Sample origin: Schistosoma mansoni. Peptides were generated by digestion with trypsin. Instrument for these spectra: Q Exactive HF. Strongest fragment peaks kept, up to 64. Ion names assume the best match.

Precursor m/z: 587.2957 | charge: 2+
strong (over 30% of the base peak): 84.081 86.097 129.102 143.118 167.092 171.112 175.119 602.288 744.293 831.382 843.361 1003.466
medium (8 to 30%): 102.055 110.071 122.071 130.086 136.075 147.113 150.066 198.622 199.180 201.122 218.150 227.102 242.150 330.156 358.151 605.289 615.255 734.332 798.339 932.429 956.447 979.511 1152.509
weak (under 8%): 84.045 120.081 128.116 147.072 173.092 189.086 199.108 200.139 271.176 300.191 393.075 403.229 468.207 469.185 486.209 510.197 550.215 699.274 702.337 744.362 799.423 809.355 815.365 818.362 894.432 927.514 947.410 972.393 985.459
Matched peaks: y1 +K 147.11, y2 +A 218.15, y8 979.51, b2 +(cam)-HY 358.15, b3 +Q 486.21, b4 +E 615.26, b5 +E 744.29, b6 +V 843.36, b7 +L 956.45, y1-H2O 129.10, y1-NH3 130.09, y2-H2O 200.14, y2-NH3 201.12, y7-NH3 799.42, b3-NH3 469.19, a1 167.09, a2 330.16, a6 815.37, int. YQEE 550.22, imm. E-H2O 84.05, imm. K-NH3 84.08, imm. L/I 86.10, imm. E 102.06, imm. H 110.07, imm. Y 136.08
Sequence: (cam)-HYQEEVLAK
Assignment confidence: about even, 55%
Alternative assignments: H(cam)YQEEVLAK (less likely, 35%)
Too few site-determining ions to place the modification firmly.
From protein: Crp-related (G4V7B6) | Protein positions: 62-70 | Neutral mass: 1172.577 Da